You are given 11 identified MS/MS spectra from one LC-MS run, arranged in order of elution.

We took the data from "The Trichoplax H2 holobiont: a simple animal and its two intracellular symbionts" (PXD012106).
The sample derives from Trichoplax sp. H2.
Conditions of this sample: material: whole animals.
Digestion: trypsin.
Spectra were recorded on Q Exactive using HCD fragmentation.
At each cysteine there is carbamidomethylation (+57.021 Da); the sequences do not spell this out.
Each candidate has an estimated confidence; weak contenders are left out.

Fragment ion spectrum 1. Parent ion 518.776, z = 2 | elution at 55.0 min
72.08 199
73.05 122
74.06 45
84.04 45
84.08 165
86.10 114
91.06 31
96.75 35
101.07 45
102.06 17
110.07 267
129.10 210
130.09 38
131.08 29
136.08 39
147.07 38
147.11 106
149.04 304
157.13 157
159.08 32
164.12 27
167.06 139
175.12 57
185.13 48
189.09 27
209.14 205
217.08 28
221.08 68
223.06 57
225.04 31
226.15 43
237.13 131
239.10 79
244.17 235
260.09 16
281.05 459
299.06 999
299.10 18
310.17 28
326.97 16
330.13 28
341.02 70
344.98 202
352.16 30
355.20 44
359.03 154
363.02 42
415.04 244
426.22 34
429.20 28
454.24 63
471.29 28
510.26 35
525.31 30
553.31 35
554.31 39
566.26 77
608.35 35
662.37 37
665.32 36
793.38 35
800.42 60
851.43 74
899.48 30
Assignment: HVDVDVQPK, 99%
Calculated monoisotopic mass: 1035.5349 Da
Fragment annotation: immonium V = 72.08 | immonium Q-NH3 = 84.04 | immonium K-NH3 = 84.08 | immonium Q = 101.07 | immonium H = 110.07 | y1-H2O = 129.10 | y1-NH3 = 130.09 | y1 = 147.11 | a2 = 209.14 | y2-H2O = 226.15 | b2 = 237.13 | y2 = 244.17 | int. DVD = 330.13 | b3 = 352.16 | y3-NH3 = 355.20 | int. VDVD = 429.20 | y4 = 471.29 | precursor-NH3++ = 510.26 | b5 = 566.26 | b6 = 665.32 | b7 = 793.38 | y7 = 800.42 | y8 = 899.48

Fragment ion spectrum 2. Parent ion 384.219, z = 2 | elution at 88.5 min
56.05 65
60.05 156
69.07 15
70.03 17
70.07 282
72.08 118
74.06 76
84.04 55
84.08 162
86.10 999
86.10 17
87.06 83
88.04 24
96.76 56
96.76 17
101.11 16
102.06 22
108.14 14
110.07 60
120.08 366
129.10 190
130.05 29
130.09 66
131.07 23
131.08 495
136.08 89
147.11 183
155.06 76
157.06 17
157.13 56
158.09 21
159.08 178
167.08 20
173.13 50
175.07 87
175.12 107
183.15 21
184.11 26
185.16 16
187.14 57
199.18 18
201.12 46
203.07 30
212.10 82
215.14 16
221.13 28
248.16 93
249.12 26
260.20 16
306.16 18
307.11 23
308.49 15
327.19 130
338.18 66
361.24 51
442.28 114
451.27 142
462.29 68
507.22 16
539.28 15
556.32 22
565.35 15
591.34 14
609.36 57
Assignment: SAFTLTK, 99%
Calculated monoisotopic mass: 766.4225 Da
Fragment annotation: a1 = 60.05 | immonium T = 74.06 | immonium K-NH3 = 84.08 | immonium L/I = 86.10 | immonium K = 101.11 | immonium F = 120.08 | y1-H2O = 129.10 | y1-NH3 = 130.09 | a2 = 131.08 | y1 = 147.11 | b2 = 159.08 | int. TL-CO = 187.14 | int. TL = 215.14 | int. FT-CO = 221.13 | y2 = 248.16 | int. FT = 249.12 | y3 = 361.24 | y4 = 462.29 | y5 = 609.36

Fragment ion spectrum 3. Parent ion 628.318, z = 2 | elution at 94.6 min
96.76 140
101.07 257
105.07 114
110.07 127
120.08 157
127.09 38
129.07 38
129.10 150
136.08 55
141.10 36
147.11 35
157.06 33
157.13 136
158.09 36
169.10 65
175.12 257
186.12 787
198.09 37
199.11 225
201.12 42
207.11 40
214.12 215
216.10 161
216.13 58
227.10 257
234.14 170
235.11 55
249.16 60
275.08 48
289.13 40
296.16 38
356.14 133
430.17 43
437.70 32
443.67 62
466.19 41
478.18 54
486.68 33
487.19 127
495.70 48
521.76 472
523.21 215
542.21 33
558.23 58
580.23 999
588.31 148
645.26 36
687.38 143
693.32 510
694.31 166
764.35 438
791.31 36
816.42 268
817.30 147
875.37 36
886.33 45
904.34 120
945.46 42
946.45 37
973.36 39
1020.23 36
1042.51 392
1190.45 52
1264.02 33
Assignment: NVPEEVGQVER, 99%
Calculated monoisotopic mass: 1254.6204 Da
Fragment annotation: immonium Q = 101.07 | y1-NH3 = 158.09 | y1 = 175.12 | a2 = 186.12 | b2 = 214.12 | int. PEE = 356.14 | y9++ = 521.76 | y5 = 588.31 | y6 = 687.38 | y7 = 816.42 | y8 = 945.46 | y9 = 1042.51

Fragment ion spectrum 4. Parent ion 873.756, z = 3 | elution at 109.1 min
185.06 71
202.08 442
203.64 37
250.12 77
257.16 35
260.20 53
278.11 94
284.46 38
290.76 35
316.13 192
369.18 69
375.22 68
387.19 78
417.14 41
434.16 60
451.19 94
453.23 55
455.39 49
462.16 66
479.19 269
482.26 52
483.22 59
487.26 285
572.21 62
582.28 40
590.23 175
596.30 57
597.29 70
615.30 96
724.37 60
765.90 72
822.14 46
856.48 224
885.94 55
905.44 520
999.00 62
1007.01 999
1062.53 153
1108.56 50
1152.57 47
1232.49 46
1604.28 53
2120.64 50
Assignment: SNNYQPQQEIQQQKPSYAPTNR, 90%
Calculated monoisotopic mass: 2618.2473 Da
Fragment annotation: b2-NH3 = 185.06 | b2 = 202.08 | int. NY-CO = 250.12 | int. NY = 278.11 | b3 = 316.13 | a4 = 451.19 | y8++ = 453.23 | b4-NH3 = 462.16 | b4 = 479.19 | int. PQQE = 483.22 | y4 = 487.26 | b5-NH3 = 590.23 | int. PQQEI = 596.30 | int. PQQEIQ = 724.37 | y13++ = 765.90 | y15-NH3++ = 885.94 | y8 = 905.44 | y17++ = 1007.01 | y18-NH3++ = 1062.53 | y19++ = 1152.57

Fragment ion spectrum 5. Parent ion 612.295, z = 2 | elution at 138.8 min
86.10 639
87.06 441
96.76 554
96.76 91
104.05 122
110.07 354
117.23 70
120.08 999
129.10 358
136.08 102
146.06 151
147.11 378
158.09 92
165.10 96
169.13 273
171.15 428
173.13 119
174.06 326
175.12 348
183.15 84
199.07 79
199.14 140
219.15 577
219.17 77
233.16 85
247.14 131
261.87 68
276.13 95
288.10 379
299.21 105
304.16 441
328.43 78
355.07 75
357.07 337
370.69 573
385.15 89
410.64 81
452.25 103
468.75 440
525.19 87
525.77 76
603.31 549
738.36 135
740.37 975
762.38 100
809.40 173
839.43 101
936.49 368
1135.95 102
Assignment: [Acetyl]-MNPVHGIEER, 99%
Calculated monoisotopic mass: 1222.5765 Da
Fragment annotation: immonium L/I = 86.10 | immonium N = 87.06 | immonium M = 104.05 | immonium H = 110.07 | a1 = 146.06 | y1-NH3 = 158.09 | b1 = 174.06 | y1 = 175.12 | b2 = 288.10 | y2 = 304.16 | y6++ = 370.69 | b3 = 385.15 | y8++ = 468.75 | y9++ = 525.77 | y5 = 603.31 | y6 = 740.37 | y7 = 839.43 | y8 = 936.49

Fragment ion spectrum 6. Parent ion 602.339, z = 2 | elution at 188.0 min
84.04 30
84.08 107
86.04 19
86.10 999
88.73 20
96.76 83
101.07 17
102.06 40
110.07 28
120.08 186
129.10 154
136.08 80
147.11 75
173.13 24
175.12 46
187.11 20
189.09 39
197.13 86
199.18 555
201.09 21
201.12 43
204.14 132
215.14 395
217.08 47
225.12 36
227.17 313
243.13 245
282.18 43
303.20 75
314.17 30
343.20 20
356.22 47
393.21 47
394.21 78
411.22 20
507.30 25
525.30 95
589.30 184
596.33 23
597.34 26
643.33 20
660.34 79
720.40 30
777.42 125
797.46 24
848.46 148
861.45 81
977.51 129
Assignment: ILEAGGFNVVGK, 99%
Calculated monoisotopic mass: 1202.6659 Da
Fragment annotation: immonium E-H2O = 84.04 | immonium K-NH3 = 84.08 | immonium L/I = 86.10 | immonium E = 102.06 | immonium F = 120.08 | y1-H2O = 129.10 | y1 = 147.11 | y2-NH3 = 187.11 | a2 = 199.18 | int. EA = 201.09 | y2 = 204.14 | int. LE-CO = 215.14 | int. LE-H2O = 225.12 | b2 = 227.17 | int. LE = 243.13 | y3 = 303.20 | int. LEA = 314.17 | b3 = 356.22 | y7 = 720.40 | y8 = 777.42 | y9 = 848.46 | y10 = 977.51

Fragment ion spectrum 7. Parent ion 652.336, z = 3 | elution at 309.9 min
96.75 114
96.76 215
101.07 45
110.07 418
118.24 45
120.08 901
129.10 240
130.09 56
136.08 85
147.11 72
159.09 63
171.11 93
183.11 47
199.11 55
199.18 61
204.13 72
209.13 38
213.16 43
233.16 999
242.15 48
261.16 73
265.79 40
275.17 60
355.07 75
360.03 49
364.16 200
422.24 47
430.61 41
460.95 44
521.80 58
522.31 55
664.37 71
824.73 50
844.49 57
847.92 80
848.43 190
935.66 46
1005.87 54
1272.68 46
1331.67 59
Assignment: FIPEHPGGEEVVLEFAGK, 90%
Calculated monoisotopic mass: 1953.9836 Da
Fragment annotation: immonium H = 110.07 | immonium F = 120.08 | y1-H2O = 129.10 | y1-NH3 = 130.09 | y1 = 147.11 | y2 = 204.13 | int. VL = 213.16 | a2 = 233.16 | b2 = 261.16 | y3 = 275.17 | int. PEH = 364.16 | y4 = 422.24 | y8-H2O = 844.49 | y16++ = 847.92 | y13 = 1331.67

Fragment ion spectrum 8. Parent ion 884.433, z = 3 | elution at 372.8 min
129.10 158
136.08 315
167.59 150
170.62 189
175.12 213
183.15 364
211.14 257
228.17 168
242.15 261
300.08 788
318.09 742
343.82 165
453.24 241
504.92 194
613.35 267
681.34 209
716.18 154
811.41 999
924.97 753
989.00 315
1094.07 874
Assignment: DSDFPIQNLPYGIFTSQDNARPR, 90%
Calculated monoisotopic mass: 2650.2776 Da
Fragment annotation: immonium Y = 136.08 | y1 = 175.12 | int. PI-CO = 183.15 | int. PI = 211.14 | int. IQ = 242.15 | b3-H2O = 300.08 | b3 = 318.09 | int. PIQN = 453.24 | y5 = 613.35 | y12++ = 681.34 | y14++ = 811.41 | y16++ = 924.97 | y17++ = 989.00 | y19++ = 1094.07

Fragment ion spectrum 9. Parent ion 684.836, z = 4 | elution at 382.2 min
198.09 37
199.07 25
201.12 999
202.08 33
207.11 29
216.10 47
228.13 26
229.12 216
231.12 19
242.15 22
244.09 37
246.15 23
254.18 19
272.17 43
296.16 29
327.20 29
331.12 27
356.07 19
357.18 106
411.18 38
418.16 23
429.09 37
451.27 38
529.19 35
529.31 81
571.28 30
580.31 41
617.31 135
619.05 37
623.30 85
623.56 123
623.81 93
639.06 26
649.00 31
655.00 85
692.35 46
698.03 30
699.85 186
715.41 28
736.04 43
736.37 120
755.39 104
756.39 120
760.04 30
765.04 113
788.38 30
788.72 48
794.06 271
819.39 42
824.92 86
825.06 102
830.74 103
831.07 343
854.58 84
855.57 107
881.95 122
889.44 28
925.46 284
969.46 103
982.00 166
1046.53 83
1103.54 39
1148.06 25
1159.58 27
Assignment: DLQSSNELSNHLSGLFREEELYR, 99%
Calculated monoisotopic mass: 2735.3151 Da
Fragment annotation: int. QS-H2O = 198.09 | a2 = 201.12 | int. SN = 202.08 | int. QS = 216.10 | b2 = 229.12 | int. LQ = 242.15 | int. NE = 244.09 | int. SNE = 331.12 | b3 = 357.18 | y6-NH3++ = 411.18 | int. SSNE = 418.16 | y3 = 451.27 | y8++ = 571.28 | y4 = 580.31 | y15+++ = 617.31 | y16+++ = 655.00 | y17+++ = 698.03 | y11++ = 699.85 | y18+++ = 736.04 | y12++ = 756.39 | y19+++ = 765.04 | y20+++ = 794.06 | y13++ = 824.92 | y14++ = 881.95 | y15++ = 925.46 | y16++ = 982.00 | y17++ = 1046.53 | y18++ = 1103.54

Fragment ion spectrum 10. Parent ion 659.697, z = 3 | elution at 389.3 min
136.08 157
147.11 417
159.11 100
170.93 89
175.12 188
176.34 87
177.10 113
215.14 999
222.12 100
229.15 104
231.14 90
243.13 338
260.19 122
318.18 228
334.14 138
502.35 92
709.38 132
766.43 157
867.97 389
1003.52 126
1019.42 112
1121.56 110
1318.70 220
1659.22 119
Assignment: IEGFLVTTLMTRPEELK, 90%
Calculated monoisotopic mass: 1976.0652 Da
Fragment annotation: y1 = 147.11 | a2 = 215.14 | b2 = 243.13 | y2 = 260.19 | int. GFL = 318.18 | int. EGF = 334.14 | y12++ = 709.38 | y15++ = 867.97 | y8 = 1003.52 | y11 = 1318.70

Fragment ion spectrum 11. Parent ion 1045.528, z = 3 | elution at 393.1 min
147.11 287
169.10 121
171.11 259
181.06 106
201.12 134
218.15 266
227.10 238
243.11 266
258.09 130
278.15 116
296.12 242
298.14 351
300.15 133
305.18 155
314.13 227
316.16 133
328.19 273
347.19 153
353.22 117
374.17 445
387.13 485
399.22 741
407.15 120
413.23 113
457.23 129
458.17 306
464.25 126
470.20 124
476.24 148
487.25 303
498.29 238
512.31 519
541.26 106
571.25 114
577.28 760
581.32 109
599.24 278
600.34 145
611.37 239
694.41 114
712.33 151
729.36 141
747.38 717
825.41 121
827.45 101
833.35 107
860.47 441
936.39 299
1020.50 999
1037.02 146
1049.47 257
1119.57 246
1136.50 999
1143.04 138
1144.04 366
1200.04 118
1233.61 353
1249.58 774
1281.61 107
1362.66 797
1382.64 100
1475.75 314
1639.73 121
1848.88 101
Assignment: AVIDLVESIEPESINYENVCLGITEEAK, 90%
Calculated monoisotopic mass: 3133.5377 Da
Fragment annotation: y1 = 147.11 | b2 = 171.11 | y2-NH3 = 201.12 | y2 = 218.15 | int. EP = 227.10 | int. PES-H2O = 296.12 | int. PES = 314.13 | int. VID = 328.19 | y3 = 347.19 | b4 = 399.22 | int. NYE = 407.15 | int. DLVE = 457.23 | y4 = 476.24 | b5 = 512.31 | int. PESIN = 541.26 | y5 = 577.28 | b6 = 611.37 | y7 = 747.38 | b8 = 827.45 | y8 = 860.47 | y9 = 1020.50 | y10 = 1119.57 | y11 = 1233.61 | y12 = 1362.66 | y14 = 1639.73
Looks chimeric with: QNPFELLISLDDDNTATGK, charge 2, m/z 1046.02; its peaks: b2 = 243.11 | y3 = 305.18 | b6 = 729.36 | y10 = 1049.47 | y11 = 1136.50 | y12 = 1249.58 | y14 = 1475.75